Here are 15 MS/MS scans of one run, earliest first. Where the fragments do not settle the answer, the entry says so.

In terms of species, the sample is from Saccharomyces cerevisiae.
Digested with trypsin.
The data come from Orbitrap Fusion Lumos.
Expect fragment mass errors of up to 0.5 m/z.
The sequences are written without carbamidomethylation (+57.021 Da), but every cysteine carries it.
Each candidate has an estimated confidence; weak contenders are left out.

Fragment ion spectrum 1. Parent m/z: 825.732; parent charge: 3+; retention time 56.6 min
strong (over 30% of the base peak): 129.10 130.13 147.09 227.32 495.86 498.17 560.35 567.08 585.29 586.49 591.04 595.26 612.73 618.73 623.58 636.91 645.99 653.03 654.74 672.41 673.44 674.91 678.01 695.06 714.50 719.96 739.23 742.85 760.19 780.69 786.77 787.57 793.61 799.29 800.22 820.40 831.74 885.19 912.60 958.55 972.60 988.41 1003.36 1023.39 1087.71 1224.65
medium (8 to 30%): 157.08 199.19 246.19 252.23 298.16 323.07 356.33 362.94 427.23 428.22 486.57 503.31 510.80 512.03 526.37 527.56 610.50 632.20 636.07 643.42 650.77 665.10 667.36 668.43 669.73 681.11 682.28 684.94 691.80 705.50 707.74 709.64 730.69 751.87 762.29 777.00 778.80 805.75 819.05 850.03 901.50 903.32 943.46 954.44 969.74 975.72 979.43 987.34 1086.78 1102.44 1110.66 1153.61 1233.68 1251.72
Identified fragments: 147.09 is y1 +K; 246.19 is y2 +V; 672.41 is y6; 901.50 is y8 +TK; 972.60 is y9 +A; 1086.78 is y10 +N; 612.73 is y11²⁺ +H; 1251.72 is b11; 695.06 is b12²⁺ +H; 129.10 is y1-H2O; 682.28 is b6-H2O; 943.46 is b9-H3PO4; 1153.61 is b11-H3PO4; 645.99 is b12-H3PO4²⁺; 751.87 is b13²⁺ or y14-H3PO4²⁺; 787.57 is b14²⁺ or b7; 673.44 is y6 isotope
Possible peptides:
1. ETERSPSSS(ph)PIHNATKPEEAVK isolated at M+1 [possible]
2. ETERS(ph)PSSSPIHNATKPEEAVK isolated at M+1 [unlikely]
3. ET(ph)ERSPSSSPIHNATKPEEAVK isolated at M+1 [unlikely]
4. ETERSPSS(ph)SPIHNATKPEEAVK isolated at M+1 [unlikely]
Positional isomers that this scan does not fully resolve.
Precursor neutral mass: 2474.174 Da (M+1 peak)

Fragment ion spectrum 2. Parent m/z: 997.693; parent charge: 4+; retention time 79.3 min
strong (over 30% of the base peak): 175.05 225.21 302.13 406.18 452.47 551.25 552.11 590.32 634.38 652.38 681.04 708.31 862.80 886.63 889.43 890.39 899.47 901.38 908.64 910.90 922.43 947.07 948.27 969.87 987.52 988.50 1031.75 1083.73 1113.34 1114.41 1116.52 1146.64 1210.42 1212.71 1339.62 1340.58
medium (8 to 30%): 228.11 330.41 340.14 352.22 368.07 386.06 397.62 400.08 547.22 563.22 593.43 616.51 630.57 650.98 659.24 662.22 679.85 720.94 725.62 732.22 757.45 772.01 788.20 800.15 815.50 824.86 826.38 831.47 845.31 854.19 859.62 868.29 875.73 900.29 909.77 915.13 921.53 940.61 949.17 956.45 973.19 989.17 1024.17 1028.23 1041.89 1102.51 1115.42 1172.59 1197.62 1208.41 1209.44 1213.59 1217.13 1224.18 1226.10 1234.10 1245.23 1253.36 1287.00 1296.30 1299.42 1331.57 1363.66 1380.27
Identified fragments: 175.05 is y1 +R; 406.18 is y4 +SGS; 590.32 is y6 +PS; 757.45 is y7 +S(ph); 886.63 is y8 +E; 987.52 is y9 +T; 225.21 is b2 +HS; 452.47 is b5 +AGV; 551.25 is b6 +V; 652.38 is b7 +T; 1113.34 is b11; 659.24 is y7-H3PO4; 889.43 is y9-H3PO4; 988.50 is y10-H3PO4; 1116.52 is y11-H3PO4; 1197.62 is y11-NH3; 634.38 is b7-H2O; 1114.41 is b11 isotope
Possible peptides:
1. HSAGVVTCADDVSGDGSGGDTKKEEDVVQVTES(ph)PSSGSR isolated at M+1 [probable]
Mods: phosphorylation on S33
Molecular formula: C155H253N48O71PS
Explained intensity: 29%
Precursor neutral mass: 3986.743 Da (M+1 peak)
Order not fixed by the main ion series: H1-S2, A3-V5, C8-D11, V12-V30, P34-S35, S36-S38

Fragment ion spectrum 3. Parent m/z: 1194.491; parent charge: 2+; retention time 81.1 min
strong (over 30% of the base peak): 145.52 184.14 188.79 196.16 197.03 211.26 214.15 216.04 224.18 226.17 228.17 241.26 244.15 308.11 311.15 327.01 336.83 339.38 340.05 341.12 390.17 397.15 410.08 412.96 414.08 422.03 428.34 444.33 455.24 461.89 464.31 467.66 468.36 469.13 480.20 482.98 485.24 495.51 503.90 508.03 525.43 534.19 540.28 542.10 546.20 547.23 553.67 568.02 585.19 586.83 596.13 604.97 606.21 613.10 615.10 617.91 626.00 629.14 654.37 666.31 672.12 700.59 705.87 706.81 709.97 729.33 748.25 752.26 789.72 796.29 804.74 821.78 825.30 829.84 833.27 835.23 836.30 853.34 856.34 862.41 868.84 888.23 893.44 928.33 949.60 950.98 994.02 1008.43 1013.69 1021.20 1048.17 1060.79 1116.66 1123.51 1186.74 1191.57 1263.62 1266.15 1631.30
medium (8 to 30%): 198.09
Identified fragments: 390.17 is y3 +NEK; 835.23 is y7; 1263.62 is y11; 414.08 is b4; 485.24 is b5 +A; 825.30 is b9-H3PO4; 214.15 is a2
Possible peptides:
1. QIDGAS(ph)SPSSNEDALESDNNEK isolated at M+1 [unlikely]
2. QIDGASS(ph)PSSNEDALESDNNEK isolated at M+1 [unlikely]
3. QIDGASSPS(ph)SNEDALESDNNEK isolated at M+1 [unlikely]
Positional isomers that this scan does not fully resolve.
Precursor neutral mass: 2386.967 Da (M+1 peak)

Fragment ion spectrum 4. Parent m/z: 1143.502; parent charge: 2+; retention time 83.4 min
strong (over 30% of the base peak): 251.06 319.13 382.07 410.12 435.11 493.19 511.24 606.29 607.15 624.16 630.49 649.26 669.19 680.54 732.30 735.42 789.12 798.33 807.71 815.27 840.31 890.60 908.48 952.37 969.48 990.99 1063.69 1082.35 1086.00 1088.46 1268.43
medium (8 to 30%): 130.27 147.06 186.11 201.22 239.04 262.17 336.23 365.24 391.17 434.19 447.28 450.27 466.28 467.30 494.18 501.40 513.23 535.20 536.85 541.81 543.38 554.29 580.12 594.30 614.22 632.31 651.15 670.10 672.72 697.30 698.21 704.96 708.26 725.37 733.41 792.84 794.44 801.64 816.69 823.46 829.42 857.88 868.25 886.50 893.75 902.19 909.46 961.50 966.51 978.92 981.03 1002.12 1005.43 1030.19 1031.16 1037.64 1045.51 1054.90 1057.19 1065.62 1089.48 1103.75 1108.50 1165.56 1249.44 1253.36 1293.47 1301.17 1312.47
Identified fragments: 147.06 is y1 +K; 262.17 is y2 +D; 319.13 is y3 +G; 434.19 is y4 +N(deam); 535.20 is y5 +T; 649.26 is y6 +N; 410.12 is b4; 511.24 is b5 +T; 624.16 is b6 +L; 725.37 is b7 +T; 840.31 is b8 +D; 969.48 is b9 +E; 1082.35 is b10 +L; 732.30 is y7-H3PO4; 1005.43 is y10-H3PO4; 493.19 is b5-H2O; 606.29 is b6-H2O; 708.26 is b7-NH3; 952.37 is b9-NH3; 1165.56 is b11-H2O; 697.30 is a7; 733.41 is y7-H3PO4 isotope
Possible peptides:
1. SANHTLTDELTTATT(ph)NTN(deam)GDK [probable]
Mods: phosphorylation on T15 and deamidation on N18
Molecular formula: C88H145N26O43P
Explained intensity: 31%
Precursor neutral mass: 2284.989 Da
Order not fixed by the main ion series: S1-H4, T11-T15

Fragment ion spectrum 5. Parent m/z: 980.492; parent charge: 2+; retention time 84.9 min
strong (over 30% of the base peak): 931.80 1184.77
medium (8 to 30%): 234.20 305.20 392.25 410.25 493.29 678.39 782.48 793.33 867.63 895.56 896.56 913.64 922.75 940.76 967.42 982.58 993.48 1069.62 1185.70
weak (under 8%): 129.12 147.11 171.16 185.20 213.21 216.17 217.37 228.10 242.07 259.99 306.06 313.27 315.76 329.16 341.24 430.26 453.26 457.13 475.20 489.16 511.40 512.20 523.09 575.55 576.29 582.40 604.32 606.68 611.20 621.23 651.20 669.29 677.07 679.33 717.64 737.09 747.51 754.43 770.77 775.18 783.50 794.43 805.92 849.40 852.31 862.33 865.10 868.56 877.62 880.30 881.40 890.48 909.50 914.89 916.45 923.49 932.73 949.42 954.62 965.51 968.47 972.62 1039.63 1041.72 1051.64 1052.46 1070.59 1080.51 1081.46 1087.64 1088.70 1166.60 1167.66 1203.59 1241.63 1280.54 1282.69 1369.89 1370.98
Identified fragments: 147.11 is y1 +K; 234.20 is y2 +S; 305.20 is y3 +A; 392.25 is y4 +S; 493.29 is y5 +T; 621.23 is y6 +Q; 678.39 is y7 +G; 793.33 is y8 +N(deam); 967.42 is y10 +SS; 1280.54 is y13 +SLI; 228.10 is b2 +RA; 341.24 is b3 +L; 993.48 is b9; 1167.66 is b11 +SS; 1282.69 is b12 +N(deam); 216.17 is y2-H2O; 604.32 is y6-NH3; 949.42 is y10-H2O; 410.25 is b4-H3PO4; 511.40 is b5-H3PO4; 582.40 is b6-H3PO4; 669.29 is b7-H3PO4; 782.48 is b8-H3PO4; 895.56 is b9-H3PO4; 982.58 is b10-H3PO4; 1069.62 is b11-H3PO4; 1184.77 is b12-H3PO4; 1241.63 is b13-H3PO4; 313.27 is a3; 965.51 is a9; 931.80 is p-H3PO4²⁺; 679.33 is y7 isotope; 783.50 is b8-H3PO4 isotope; 794.43 is y8 isotope; 896.56 is b9-H3PO4 isotope; 968.47 is y10 isotope; 1070.59 is b11-H3PO4 isotope; 1185.70 is b12-H3PO4 isotope
Possible peptides:
1. RALS(ph)TASLISSN(deam)GQTSASK [probable]
Mods: phosphorylation on S4 and deamidation on N12
Molecular formula: C76H135N24O34P
Explained intensity: 62%
Precursor neutral mass: 1958.969 Da
Order not fixed by the main ion series: R1-A2, S4-A6, S7-I9

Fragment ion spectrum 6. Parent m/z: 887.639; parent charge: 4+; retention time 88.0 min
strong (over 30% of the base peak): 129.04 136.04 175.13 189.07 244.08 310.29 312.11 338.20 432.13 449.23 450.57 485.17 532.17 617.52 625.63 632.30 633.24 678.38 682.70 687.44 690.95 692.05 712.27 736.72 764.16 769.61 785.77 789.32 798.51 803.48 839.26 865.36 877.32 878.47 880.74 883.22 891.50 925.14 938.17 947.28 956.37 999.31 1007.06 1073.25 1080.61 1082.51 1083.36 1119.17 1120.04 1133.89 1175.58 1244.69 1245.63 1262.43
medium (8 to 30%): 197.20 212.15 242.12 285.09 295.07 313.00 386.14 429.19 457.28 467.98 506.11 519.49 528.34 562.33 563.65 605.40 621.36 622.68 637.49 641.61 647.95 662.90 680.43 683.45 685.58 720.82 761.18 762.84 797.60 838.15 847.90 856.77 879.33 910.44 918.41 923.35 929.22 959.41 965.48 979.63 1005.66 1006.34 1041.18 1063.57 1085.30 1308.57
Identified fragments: 175.13 is y1 +R; 312.11 is y2 +H; 449.23 is y3 +H; 562.33 is y4 +L; 877.32 is y7 +GEE; 637.49 is y10²⁺ +S(ph)TQ; 1133.89 is y21²⁺; 856.77 is y24³⁺ +TNS; 338.20 is b3 +LSH; 485.17 is b4 +F; 632.30 is b5 +F; 1175.58 is y10-H3PO4; 918.41 is y17-H3PO4²⁺; 1041.18 is y20-H3PO4²⁺; 457.28 is a4; 136.04 is imm. Y; 633.24 is b5 isotope
Possible peptides:
1. LSHFFPSYTNSSGMGAASTDQSS(ph)TQGEELHHR isolated at M+1 [unlikely]
2. LSHFFPSYTNSSGMGAASTDQSST(ph)QGEELHHR isolated at M+1 [unlikely]
3. LSHFFPSYTNSSGMGAASTDQS(ph)STQGEELHHR isolated at M+1 [unlikely]
4. LSHFFPSYTNSSGMGAAST(ph)DQSSTQGEELHHR isolated at M+1 [unlikely]
Positional isomers that this scan does not fully resolve.
Precursor neutral mass: 3546.527 Da (M+1 peak)

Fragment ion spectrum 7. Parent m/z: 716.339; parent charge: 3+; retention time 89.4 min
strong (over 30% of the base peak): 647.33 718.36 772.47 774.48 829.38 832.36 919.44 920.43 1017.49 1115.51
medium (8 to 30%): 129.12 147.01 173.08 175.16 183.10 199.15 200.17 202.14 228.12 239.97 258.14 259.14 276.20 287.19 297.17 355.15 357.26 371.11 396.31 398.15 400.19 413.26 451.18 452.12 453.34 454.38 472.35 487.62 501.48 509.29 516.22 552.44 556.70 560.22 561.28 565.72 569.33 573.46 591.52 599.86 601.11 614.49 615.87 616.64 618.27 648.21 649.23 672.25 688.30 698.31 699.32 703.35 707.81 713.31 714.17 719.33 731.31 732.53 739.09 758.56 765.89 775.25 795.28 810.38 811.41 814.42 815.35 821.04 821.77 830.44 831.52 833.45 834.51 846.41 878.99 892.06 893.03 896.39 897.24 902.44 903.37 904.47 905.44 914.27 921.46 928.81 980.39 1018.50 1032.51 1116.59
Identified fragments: 175.16 is y1 +R; 276.20 is y2 +T; 413.26 is y3 +H; 560.22 is y4 +F; 647.33 is y5 +S; 718.36 is y6 +A; 832.36 is y7 +N; 919.44 is y8 +S; 1032.51 is y9 +I; 228.12 is b2 +RA; 829.38 is b7; 501.48 is b9²⁺ +N(deam)G; 1115.51 is b10 +N; 258.14 is y2-H2O; 814.42 is y7-H2O; 815.35 is y7-NH3; 902.44 is y8-NH3; 297.17 is b3-H3PO4; 618.27 is b6-H3PO4; 698.31 is b6-H2O; 846.41 is b8-H3PO4; 1017.49 is b10-H3PO4; 509.29 is b10-H3PO4²⁺; 129.12 is a1; 200.17 is a2; 688.30 is a6; 648.21 is y5 isotope; 719.33 is y6 isotope; 830.44 is b7 isotope; 903.37 is y8-NH3 isotope; 920.43 is y8 isotope; 1018.50 is b10-H3PO4 isotope; 1116.59 is b10 isotope
Possible peptides:
1. RAS(ph)SSFLN(deam)GNISNASFHTR [likely]
Precursor neutral mass: 2145.995 Da

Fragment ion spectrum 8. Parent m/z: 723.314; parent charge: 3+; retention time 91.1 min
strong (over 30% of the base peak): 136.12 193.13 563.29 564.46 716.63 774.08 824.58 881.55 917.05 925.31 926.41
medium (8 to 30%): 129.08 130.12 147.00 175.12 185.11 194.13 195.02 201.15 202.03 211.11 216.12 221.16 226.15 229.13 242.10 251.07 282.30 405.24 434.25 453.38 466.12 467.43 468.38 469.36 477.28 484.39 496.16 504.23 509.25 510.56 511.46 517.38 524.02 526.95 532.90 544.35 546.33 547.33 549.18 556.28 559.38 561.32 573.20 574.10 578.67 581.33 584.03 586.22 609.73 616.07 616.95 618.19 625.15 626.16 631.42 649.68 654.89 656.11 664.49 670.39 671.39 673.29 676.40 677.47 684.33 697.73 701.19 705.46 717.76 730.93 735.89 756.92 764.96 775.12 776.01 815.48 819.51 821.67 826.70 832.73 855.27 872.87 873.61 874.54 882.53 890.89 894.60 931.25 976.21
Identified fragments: 175.12 is y1 +R; 466.12 is y4 +GSF; 563.29 is y5 +P; 676.40 is y6 +I; 524.02 is y9²⁺ +RDV; 581.33 is y10²⁺ +D; 221.16 is b2 +GY; 561.32 is b10²⁺; 774.08 is y14-H3PO4²⁺; 824.58 is y15-H3PO4²⁺; 881.55 is y16-H3PO4²⁺; 193.13 is a2; 136.12 is imm. Y
Possible peptides:
1. GYSNTDSNS(ph)DRDVIPGSFR isolated at M+1 [likely]
2. GYSNTDS(ph)NSDRDVIPGSFR isolated at M+1 [unlikely]
Positional isomers that this scan does not fully resolve.
Precursor neutral mass: 2166.920 Da (M+1 peak)

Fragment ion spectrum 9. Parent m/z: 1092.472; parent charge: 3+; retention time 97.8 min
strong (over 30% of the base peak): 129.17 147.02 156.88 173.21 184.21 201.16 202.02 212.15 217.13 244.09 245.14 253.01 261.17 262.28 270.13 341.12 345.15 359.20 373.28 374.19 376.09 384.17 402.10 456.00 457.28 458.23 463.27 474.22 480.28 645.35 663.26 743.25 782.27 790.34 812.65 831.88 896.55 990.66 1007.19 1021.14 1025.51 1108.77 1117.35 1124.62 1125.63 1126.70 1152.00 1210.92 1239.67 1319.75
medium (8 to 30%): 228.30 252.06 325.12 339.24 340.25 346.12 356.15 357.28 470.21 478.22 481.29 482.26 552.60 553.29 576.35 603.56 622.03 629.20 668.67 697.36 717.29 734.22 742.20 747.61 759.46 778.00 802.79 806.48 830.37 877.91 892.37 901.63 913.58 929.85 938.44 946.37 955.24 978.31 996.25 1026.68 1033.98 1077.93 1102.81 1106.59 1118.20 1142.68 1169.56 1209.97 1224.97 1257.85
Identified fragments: 147.02 is y1 +K; 262.28 is y2 +D; 376.09 is y3 +N; 463.27 is y4 +S; 576.35 is y5 +L; 743.25 is y6 +S(ph); 201.16 is b2 +IS; 402.10 is b4 +SN; 790.34 is b15²⁺; 129.17 is y1-H2O; 645.35 is y6-H3PO4; 1124.62 is y10-H3PO4; 1239.67 is y11-H3PO4; 173.21 is a2; 1025.51 is y9-H3PO4 or y27³⁺; 1125.63 is y10-H3PO4 isotope
Possible peptides:
1. ISSNPFQTENLSSSSENDDVENHS(ph)LSNDK isolated at M+1 [likely]
Precursor neutral mass: 3274.394 Da (M+1 peak)

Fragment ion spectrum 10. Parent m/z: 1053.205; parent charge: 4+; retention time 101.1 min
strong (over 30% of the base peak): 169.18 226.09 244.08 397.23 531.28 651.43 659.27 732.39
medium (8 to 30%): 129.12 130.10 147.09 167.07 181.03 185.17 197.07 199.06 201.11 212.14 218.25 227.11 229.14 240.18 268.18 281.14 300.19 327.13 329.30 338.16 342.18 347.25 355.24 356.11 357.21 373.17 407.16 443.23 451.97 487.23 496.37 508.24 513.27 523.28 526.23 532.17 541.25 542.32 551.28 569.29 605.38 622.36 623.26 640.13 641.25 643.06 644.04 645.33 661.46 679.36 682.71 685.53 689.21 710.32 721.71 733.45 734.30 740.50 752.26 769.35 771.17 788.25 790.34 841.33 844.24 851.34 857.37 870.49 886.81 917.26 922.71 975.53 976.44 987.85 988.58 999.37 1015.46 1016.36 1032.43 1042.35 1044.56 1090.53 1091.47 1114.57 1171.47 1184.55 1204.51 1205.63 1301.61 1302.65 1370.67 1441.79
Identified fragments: 147.09 is y1 +K; 218.25 is y2 +A; 347.25 is y3 +E; 531.28 is y5 +PS; 645.33 is y6 +N; 732.39 is y7 +S; 975.53 is y9 +NE; 1090.53 is y10 +D; 1204.51 is y11 +N; 1301.61 is y12 +P; 651.43 is y12²⁺; 244.08 is b2 +EN; 373.17 is b3 +E; 569.29 is b5 +PV; 769.35 is b7 +AE; 129.12 is y1-H2O; 513.27 is y5-H2O; 1370.67 is y13-H3PO4; 226.09 is b2-H2O; 355.24 is b3-H2O; 551.28 is b5-H2O; 622.36 is b6-H2O; 532.17 is y5 isotope; 623.26 is b6-H2O isotope; 733.45 is y7 isotope; 976.44 is y9 isotope; 1302.65 is y12 isotope
Possible peptides:
1. ENEPVAEVADENKMPEDTTDVEQVAS(ph)PNDNESNPSEAK isolated at M+1 [likely]
2. ENEPVAEVADENKMPEDT(ph)TDVEQVASPNDNESNPSEAK isolated at M+1 [unlikely]
3. ENEPVAEVADENKMPEDTT(ph)DVEQVASPNDNESNPSEAK isolated at M+1 [unlikely]
Positional isomers that this scan does not fully resolve.
Precursor neutral mass: 4208.791 Da (M+1 peak)

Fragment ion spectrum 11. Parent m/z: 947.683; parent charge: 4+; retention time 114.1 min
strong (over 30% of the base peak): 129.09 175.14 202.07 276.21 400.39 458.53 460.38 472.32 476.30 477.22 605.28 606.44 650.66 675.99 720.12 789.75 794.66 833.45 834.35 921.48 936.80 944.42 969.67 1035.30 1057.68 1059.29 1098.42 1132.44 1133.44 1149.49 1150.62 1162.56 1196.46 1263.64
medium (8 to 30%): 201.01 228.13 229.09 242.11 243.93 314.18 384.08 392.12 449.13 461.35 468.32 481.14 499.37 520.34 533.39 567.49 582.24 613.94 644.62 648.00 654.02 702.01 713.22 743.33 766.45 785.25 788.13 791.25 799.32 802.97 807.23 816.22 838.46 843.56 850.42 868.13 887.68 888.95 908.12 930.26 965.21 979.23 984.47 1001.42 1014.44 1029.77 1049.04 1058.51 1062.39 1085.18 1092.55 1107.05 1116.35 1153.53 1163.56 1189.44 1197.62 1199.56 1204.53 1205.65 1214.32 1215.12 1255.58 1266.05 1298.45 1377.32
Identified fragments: 175.14 is y1 +R; 276.21 is y2 +T; 476.30 is y4 +AE; 605.28 is y5 +E; 834.35 is y7 +ND; 921.48 is y8 +S; 1092.55 is y10 +GN; 1149.49 is y11 +G; 799.32 is y23³⁺; 1255.58 is y24²⁺ +D; 228.13 is b2 +LN; 868.13 is b15²⁺; 1205.65 is b22²⁺; 843.56 is y17-H2O²⁺; 648.00 is b12-H3PO4²⁺; 1057.68 is b20-H3PO4²⁺; 1214.32 is b23-H3PO4²⁺; 944.42 is b8-H2O or b17-H3PO4²⁺
Possible peptides:
1. LNVET(ph)HTSSDIDNDILHVGAPTDLGGNSNDEAETR isolated at M+1 [unlikely]
2. LNVETHTS(ph)SDIDNDILHVGAPTDLGGNSNDEAETR isolated at M+1 [unlikely]
3. LNVETHTSS(ph)DIDNDILHVGAPTDLGGNSNDEAETR isolated at M+1 [unlikely]
4. LNVETHT(ph)SSDIDNDILHVGAPTDLGGNSNDEAETR isolated at M+1 [unlikely]
Positional isomers that this scan does not fully resolve.
Precursor neutral mass: 3786.703 Da (M+1 peak)

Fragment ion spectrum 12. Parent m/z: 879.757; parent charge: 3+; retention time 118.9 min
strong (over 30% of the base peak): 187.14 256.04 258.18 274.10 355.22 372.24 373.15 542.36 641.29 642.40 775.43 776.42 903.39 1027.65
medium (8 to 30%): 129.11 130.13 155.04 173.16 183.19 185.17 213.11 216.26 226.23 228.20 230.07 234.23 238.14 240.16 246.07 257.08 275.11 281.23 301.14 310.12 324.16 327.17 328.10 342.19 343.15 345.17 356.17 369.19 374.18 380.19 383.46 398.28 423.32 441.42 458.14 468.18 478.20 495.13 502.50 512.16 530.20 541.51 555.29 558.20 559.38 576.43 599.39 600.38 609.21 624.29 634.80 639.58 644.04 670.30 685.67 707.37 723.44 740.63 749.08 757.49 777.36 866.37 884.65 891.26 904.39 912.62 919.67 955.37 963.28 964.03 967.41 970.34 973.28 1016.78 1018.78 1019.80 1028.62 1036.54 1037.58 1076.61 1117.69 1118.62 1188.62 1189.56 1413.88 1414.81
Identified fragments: none
Possible peptides: no confident match
Precursor neutral mass: 2636.249 Da

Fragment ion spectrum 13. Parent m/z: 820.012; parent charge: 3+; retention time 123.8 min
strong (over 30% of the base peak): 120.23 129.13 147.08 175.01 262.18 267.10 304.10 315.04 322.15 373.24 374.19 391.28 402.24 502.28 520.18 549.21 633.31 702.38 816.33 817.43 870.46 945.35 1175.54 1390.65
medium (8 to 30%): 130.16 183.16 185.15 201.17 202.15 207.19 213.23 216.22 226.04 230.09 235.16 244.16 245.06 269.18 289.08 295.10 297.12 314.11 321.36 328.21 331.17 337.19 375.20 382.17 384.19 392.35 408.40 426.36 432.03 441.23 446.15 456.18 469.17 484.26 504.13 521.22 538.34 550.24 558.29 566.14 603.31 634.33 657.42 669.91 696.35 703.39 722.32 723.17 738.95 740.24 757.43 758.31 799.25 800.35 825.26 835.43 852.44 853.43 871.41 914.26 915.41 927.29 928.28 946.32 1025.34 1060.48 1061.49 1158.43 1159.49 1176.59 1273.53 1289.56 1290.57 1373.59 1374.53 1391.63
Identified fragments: 147.08 is y1 +K; 262.18 is y2 +D; 391.28 is y3 +E; 520.18 is y4 +E; 633.31 is y5 +I; 800.35 is y6 +S(ph); 914.26 is y7 +N; 1158.43 is y9 +DE; 1273.53 is y10 +D; 175.01 is b2 +SS; 322.15 is b3 +F; 469.17 is b4 +F; 757.43 is b7 +SSN; 870.46 is b8 +I; 129.13 is y1-H2O; 244.16 is y2-H2O; 702.38 is y6-H3PO4; 816.33 is y7-H3PO4; 945.35 is y8-H3PO4; 1060.48 is y9-H3PO4; 1289.56 is y11-H3PO4; 304.10 is b3-H2O; 740.24 is b7-NH3; 441.23 is a4; 120.23 is imm. F; 392.35 is y3 isotope; 521.22 is y4 isotope; 634.33 is y5 isotope; 817.43 is y7-H3PO4 isotope; 871.41 is b8 isotope; 946.32 is y8-H3PO4 isotope; 1061.49 is y9-H3PO4 isotope; 1159.49 is y9 isotope
Possible peptides:
1. SSFFSSNIVTNDDENS(ph)IEEDK isolated at M+1 [possible]
2. SSFFSSNLVTNDDENS(ph)IEEDK isolated at M+1 [possible]
I/L variants: identical fragment masses.
Precursor neutral mass: 2457.014 Da (M+1 peak)

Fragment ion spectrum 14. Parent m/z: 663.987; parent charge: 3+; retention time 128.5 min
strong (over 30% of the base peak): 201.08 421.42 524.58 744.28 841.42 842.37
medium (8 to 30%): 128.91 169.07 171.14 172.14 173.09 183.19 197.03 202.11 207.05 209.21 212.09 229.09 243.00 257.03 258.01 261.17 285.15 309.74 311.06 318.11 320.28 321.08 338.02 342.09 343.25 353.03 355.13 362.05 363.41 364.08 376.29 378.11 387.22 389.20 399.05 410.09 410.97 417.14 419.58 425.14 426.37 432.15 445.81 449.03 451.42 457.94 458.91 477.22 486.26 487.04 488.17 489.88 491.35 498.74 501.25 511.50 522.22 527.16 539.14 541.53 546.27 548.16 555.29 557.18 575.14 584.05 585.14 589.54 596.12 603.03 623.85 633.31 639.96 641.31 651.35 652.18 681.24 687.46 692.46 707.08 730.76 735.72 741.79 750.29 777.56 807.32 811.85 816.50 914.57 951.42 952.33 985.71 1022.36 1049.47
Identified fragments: 425.14 is y3 +YSR; 744.28 is y6 +GYV; 841.42 is y7 +P; 421.42 is y7²⁺; 362.05 is b3 +HGS(ph); 750.29 is b6 +QLF; 807.32 is b7 +G; 1049.47 is b9 +LE; 355.13 is b7-H3PO4²⁺; 951.42 is b9-H3PO4; 842.37 is y7 isotope
Possible peptides:
1. HGS(ph)QLFGLEVPGYVYSR isolated at M+1 [confident]
Mods: phosphorylation on S3
Molecular formula: C88H130N23O28P
Explained intensity: 20%
Precursor neutral mass: 1988.939 Da (M+1 peak)
Order not fixed by the main ion series: H1-S3, Q4-F6, L8-E9, G12-V14, Y15-R17

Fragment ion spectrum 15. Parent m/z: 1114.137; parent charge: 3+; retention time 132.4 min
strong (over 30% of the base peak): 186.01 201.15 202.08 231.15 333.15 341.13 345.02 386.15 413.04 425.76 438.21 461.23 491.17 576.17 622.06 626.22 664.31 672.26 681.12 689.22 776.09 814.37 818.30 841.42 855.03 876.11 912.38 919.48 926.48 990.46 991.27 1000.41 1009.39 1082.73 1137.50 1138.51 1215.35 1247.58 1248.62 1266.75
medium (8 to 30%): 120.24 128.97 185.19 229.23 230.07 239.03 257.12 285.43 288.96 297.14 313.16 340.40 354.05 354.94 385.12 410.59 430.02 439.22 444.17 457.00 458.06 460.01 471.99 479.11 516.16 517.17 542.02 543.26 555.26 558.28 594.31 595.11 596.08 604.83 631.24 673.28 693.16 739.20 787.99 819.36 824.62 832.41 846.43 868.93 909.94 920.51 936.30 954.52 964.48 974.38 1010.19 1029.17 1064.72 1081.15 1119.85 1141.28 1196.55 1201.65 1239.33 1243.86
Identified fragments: 333.15 is y3 +GEK; 461.23 is y4 +Q; 231.15 is y4²⁺; 576.17 is y5 +D; 689.22 is y6 +L; 818.30 is y7 +E; 919.48 is y8 +T; 990.46 is y9 +A; 1137.50 is y10 +F; 1064.72 is y20²⁺; 1215.35 is y23²⁺ +ADN(deam); 229.23 is b2 +EV; 517.17 is b5 +SNS; 912.38 is b8 +T(ph)VD; 974.38 is b19²⁺; 444.17 is y4-NH3; 814.37 is b8-H3PO4; 201.15 is a2; 1000.41 is y18²⁺ or b10-H3PO4; 819.36 is y7 isotope; 920.51 is y8 isotope; 991.27 is y9 isotope; 1138.51 is y10 isotope
Possible peptides:
1. EVSNST(ph)VDADN(deam)GASDFEAGQQFATELDQGEK [likely]
Precursor neutral mass: 3339.389 Da